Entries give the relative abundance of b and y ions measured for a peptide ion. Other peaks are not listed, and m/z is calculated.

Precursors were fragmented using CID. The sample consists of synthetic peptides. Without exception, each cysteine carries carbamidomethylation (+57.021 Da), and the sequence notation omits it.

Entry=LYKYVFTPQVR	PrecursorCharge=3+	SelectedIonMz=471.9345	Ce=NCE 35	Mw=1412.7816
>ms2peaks
{175.119, 1.8} "y(1)"
{201.627, 0.2} "y(3)++"
{203.128, 0.1} "b(3)++"
{250.153, 49.7} "y(4)++"
{274.187, 4.3} "y(2)"
{277.155, 7.9} "b(2)"
{284.660, 0.3} "b(4)++"
{300.677, 17.1} "y(5)++"
{334.194, 2.9} "b(5)++"
{374.211, 6.7} "y(6)++"
{402.246, 9.7} "y(3)"
{405.250, 2.2} "b(3)"
{423.745, 0.3} "y(7)++"
{458.252, 41.7} "b(7)++"
{499.299, 100.0} "y(4)"
{505.277, 0.8} "y(8)++"
{506.779, 0.9} "b(8)++"
{568.313, 1.2} "b(4)"
{569.324, 16.1} "y(9)++"
{600.346, 19.4} "y(5)"
{620.342, 1.0} "b(10)++"
{650.856, 7.1} "y(10)++"
{667.381, 9.3} "b(5)"
{747.415, 3.0} "y(6)"
{814.450, 9.7} "b(6)"
{846.483, 0.3} "y(7)"
{915.497, 14.6} "b(7)"
{1009.547, 0.3} "y(8)"
{1012.550, 0.1} "b(8)"
{1140.609, 0.1} "b(9)"

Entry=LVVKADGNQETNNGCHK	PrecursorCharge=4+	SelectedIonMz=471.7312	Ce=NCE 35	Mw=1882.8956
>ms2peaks
{147.113, 1.2} "y(1)"
{167.746, 0.3} "y(4)+++"
{205.760, 0.1} "y(5)+++"
{213.160, 73.3} "b(2)"
{251.116, 1.5} "y(4)++"
{256.184, 0.4} "b(5)++"
{277.457, 0.8} "y(7)+++"
{284.172, 0.8} "y(2)"
{308.137, 2.5} "y(5)++"
{312.228, 4.4} "b(3)"
{313.697, 4.4} "b(6)++"
{320.471, 1.4} "y(8)+++"
{342.208, 1.5} "b(7)++"
{363.158, 13.0} "y(9)+++"
{365.158, 5.1} "y(6)++"
{399.229, 14.5} "b(8)++"
{401.172, 5.9} "y(10)+++"
{415.682, 44.7} "y(7)++"
{420.179, 8.1} "y(11)+++"
{440.323, 11.4} "b(4)"
{444.202, 3.3} "y(3)"
{463.259, 100.0} "b(9)++"
{480.204, 25.5} "y(8)++"
{482.201, 1.9} "y(13)+++"
{501.224, 5.3} "y(4)"
{511.360, 2.8} "b(5)"
{524.899, 28.1} "y(14)+++"
{527.780, 7.2} "b(10)++"
{544.233, 37.9} "y(9)++"
{578.304, 5.1} "b(11)++"
{579.937, 7.0} "b(16)+++"
{590.944, 42.8} "y(16)+++"
{601.254, 5.1} "y(10)++"
{615.267, 7.8} "y(5)"
{626.387, 4.9} "b(6)"
{629.765, 12.5} "y(11)++"
{635.325, 4.7} "b(12)++"
{683.409, 4.0} "b(7)"
{687.279, 3.4} "y(12)++"
{692.347, 0.3} "b(13)++"
{722.797, 42.0} "y(13)++"
{729.310, 4.2} "y(6)"
{786.845, 2.5} "y(14)++"
{797.452, 6.3} "b(8)"
{800.873, 0.1} "b(15)++"
{830.357, 2.5} "y(7)"
{925.510, 0.9} "b(9)"
{959.400, 0.2} "y(8)"

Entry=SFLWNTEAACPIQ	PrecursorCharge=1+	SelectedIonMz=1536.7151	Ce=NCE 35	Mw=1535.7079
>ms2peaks
{517.244, 22.6} "y(4)"
{534.271, 0.7} "b(4)"
{588.281, 3.3} "y(5)"
{648.314, 2.6} "b(5)"
{659.318, 10.7} "y(6)"
{749.362, 3.3} "b(6)"
{788.361, 6.1} "y(7)"
{878.404, 4.0} "b(7)"
{889.408, 8.8} "y(8)"
{949.441, 10.4} "b(8)"
{1003.451, 37.0} "y(9)"
{1020.479, 30.4} "b(9)"
{1180.509, 100.0} "b(10)"
{1189.531, 10.6} "y(10)"
{1277.562, 2.6} "b(11)"
{1302.615, 11.2} "y(11)"
{1390.646, 50.2} "b(12)"

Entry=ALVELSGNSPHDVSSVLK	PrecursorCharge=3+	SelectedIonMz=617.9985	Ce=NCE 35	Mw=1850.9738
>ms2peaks
{180.136, 0.1} "y(3)++"
{185.128, 4.7} "b(2)"
{260.197, 1.0} "y(2)"
{267.168, 0.1} "y(5)++"
{284.197, 7.9} "b(3)"
{359.265, 0.8} "y(3)"
{374.216, 0.3} "y(7)++"
{413.239, 9.4} "b(4)"
{442.745, 5.5} "y(8)++"
{446.297, 0.6} "y(4)"
{526.324, 19.8} "b(5)"
{533.329, 2.3} "y(5)"
{553.285, 1.0} "b(11)++"
{610.799, 1.0} "b(12)++"
{613.356, 0.1} "b(6)"
{632.398, 2.9} "y(6)"
{660.333, 0.4} "b(13)++"
{663.836, 100.0} "y(13)++"
{670.377, 1.5} "b(7)"
{703.849, 1.0} "b(14)++"
{720.378, 76.7} "y(14)++"
{747.365, 2.5} "b(15)++"
{747.425, 2.5} "y(7)"
{853.441, 0.7} "b(17)++"
{871.452, 1.3} "b(9)"
{884.484, 1.6} "y(8)"
{890.976, 1.0} "y(17)++"
{968.505, 0.1} "b(10)"
{981.536, 2.8} "y(9)"
{1068.568, 0.6} "y(10)"
{1182.611, 0.1} "y(11)"
{1239.633, 0.1} "y(12)"
{1319.659, 0.1} "b(13)"
{1326.665, 0.1} "y(13)"

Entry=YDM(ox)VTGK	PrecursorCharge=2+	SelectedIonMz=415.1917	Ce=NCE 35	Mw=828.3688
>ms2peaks
{147.113, 5.6} "y(1)"
{204.134, 19.4} "y(2)"
{276.147, 4.1} "y(5)++"
{279.098, 43.6} "b(2)"
{305.182, 29.8} "y(3)"
{404.250, 40.3} "y(4)"
{426.133, 22.2} "b(3)"
{525.201, 10.2} "b(4)"
{551.286, 100.0} "y(5)"
{626.249, 10.2} "b(5)"
{666.313, 67.7} "y(6)"
{683.271, 6.3} "b(6)"

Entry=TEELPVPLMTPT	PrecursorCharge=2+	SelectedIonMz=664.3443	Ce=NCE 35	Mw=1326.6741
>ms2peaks
{217.118, 26.3} "y(2)"
{231.098, 11.6} "b(2)"
{318.166, 34.9} "y(3)"
{360.140, 21.4} "b(3)"
{449.206, 20.6} "y(4)"
{473.224, 84.6} "b(4)"
{562.291, 10.6} "y(5)"
{570.277, 18.3} "b(5)"
{659.343, 2.2} "y(6)"
{669.345, 37.7} "b(6)"
{758.412, 13.2} "y(7)"
{766.398, 10.6} "b(7)"
{855.464, 100.0} "y(8)"
{879.482, 32.7} "b(8)"
{968.549, 22.7} "y(9)"
{1010.523, 53.2} "b(9)"
{1097.591, 2.4} "y(10)"
{1111.570, 54.8} "b(10)"

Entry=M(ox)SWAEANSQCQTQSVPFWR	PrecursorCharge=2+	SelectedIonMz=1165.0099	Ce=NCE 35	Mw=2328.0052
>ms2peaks
{361.198, 1.5} "y(2)"
{421.154, 0.7} "b(3)"
{492.191, 0.6} "b(4)"
{508.267, 0.8} "y(3)"
{605.319, 100.0} "y(4)"
{621.234, 1.8} "b(5)"
{692.271, 1.3} "b(6)"
{704.388, 7.3} "y(5)"
{718.841, 0.7} "y(11)++"
{762.357, 0.3} "y(12)++"
{791.420, 12.4} "y(6)"
{806.314, 2.5} "b(7)"
{819.378, 0.8} "y(13)++"
{854.897, 0.2} "y(14)++"
{893.346, 1.1} "b(8)"
{919.418, 8.1} "y(15)++"
{919.478, 8.1} "y(7)"
{954.937, 3.1} "y(16)++"
{1020.526, 6.4} "y(8)"
{1021.404, 3.8} "b(9)"
{1047.976, 2.7} "y(17)++"
{1148.585, 5.1} "y(9)"
{1181.435, 0.6} "b(10)"
{1308.615, 7.6} "y(10)"
{1309.494, 5.2} "b(11)"
{1410.541, 3.4} "b(12)"
{1436.674, 2.7} "y(11)"
{1523.706, 7.3} "y(12)"
{1538.600, 5.3} "b(13)"
{1625.632, 4.5} "b(14)"
{1637.749, 6.0} "y(13)"
{1708.786, 10.8} "y(14)"
{1724.700, 26.9} "b(15)"
{1821.753, 0.4} "b(16)"
{1837.829, 2.6} "y(15)"
{1908.866, 1.4} "y(16)"
{1968.822, 1.3} "b(17)"

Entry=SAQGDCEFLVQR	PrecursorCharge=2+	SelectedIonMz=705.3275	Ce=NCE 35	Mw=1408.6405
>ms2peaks
{287.135, 3.5} "b(3)"
{303.178, 33.8} "y(2)"
{344.156, 2.4} "b(4)"
{396.224, 0.5} "y(6)++"
{402.246, 46.2} "y(3)"
{459.183, 8.0} "b(5)"
{476.239, 0.6} "y(7)++"
{515.330, 37.8} "y(4)"
{533.753, 0.3} "y(8)++"
{619.214, 4.0} "b(6)"
{626.293, 100.0} "y(10)++"
{661.812, 4.9} "y(11)++"
{662.398, 24.4} "y(5)"
{748.257, 7.0} "b(7)"
{791.441, 13.6} "y(6)"
{895.325, 14.7} "b(8)"
{951.472, 28.3} "y(7)"
{1008.409, 22.9} "b(9)"
{1066.499, 12.6} "y(8)"
{1107.478, 27.8} "b(10)"
{1123.520, 60.2} "y(9)"
{1235.536, 12.1} "b(11)"
{1251.579, 1.6} "y(10)"